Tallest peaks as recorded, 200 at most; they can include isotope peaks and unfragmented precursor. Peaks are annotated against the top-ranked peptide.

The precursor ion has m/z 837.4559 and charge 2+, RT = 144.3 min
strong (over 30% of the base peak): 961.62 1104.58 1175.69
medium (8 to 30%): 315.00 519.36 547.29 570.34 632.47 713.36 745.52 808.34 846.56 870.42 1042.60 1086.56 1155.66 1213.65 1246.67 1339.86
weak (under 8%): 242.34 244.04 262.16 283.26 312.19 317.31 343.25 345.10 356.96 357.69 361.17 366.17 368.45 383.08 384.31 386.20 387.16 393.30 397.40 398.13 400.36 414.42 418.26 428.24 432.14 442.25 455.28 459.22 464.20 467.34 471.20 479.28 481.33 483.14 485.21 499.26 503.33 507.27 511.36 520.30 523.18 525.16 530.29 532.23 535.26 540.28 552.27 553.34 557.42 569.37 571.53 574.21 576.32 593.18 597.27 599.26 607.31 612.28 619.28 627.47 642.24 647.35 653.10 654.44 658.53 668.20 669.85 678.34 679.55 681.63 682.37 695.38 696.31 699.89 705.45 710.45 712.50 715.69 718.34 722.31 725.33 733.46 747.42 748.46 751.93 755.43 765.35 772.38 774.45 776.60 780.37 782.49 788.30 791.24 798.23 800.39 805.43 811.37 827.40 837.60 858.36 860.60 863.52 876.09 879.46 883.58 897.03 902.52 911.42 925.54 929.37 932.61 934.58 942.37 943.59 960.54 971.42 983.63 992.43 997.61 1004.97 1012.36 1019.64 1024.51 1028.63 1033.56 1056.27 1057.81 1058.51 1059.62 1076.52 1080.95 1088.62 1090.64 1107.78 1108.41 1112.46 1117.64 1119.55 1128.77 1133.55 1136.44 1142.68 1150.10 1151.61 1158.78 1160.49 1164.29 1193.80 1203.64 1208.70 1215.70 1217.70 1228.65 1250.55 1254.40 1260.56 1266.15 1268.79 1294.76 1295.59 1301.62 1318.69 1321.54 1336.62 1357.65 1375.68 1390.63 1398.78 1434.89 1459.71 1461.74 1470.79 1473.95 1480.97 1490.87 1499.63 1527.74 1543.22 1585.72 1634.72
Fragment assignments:
317.31,y3+
418.26,y4+
428.24,b4+
499.26,b5+
519.36,y5+
520.30,y5+ M+1
552.27,b6-H2O+
553.34,b6-NH3+
570.34,b6+
571.53,b6+ M+1
632.47,y6+
695.38,b7-H2O+
696.31,b7-NH3+
713.36,b7+
745.52,y7+
811.37,b8-NH3+
846.56,y8+
911.42,b9-H2O+
929.37,b9+
943.59,y9-H2O+
961.62,y9+
1024.51,b10-H2O+
1042.60,b10+
1086.56,y10-H2O+
1104.58,y10+
1155.66,b11+
1175.69,y11+
1246.67,y12+
1527.74,b15+
Peptide: LADQAAE[Methyl]DTILTTGIK
Confidence in the match: 0.90
Modified residues: methylation on E7
Elemental formula: C72H124N18O27
Monoisotopic mass: 1672.8883 Da
Bond coverage: 11 of 15
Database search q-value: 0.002
Precursor neutral mass: 1672.897 Da
Residues the ladder does not order: L1-Q4, G14-I15

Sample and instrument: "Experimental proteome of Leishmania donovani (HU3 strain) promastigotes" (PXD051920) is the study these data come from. Species of origin: Leishmania donovani. The sample: strain: HU3; material: promastigote cells; time: mid-logarithmic growth phase; medium: RPMI with 10% fetal bovine serum and hemin. enzyme=trypsin. MS instrument: LTQ Orbitrap Velos. Fragment masses are of low resolution, good to about 0.5 m/z.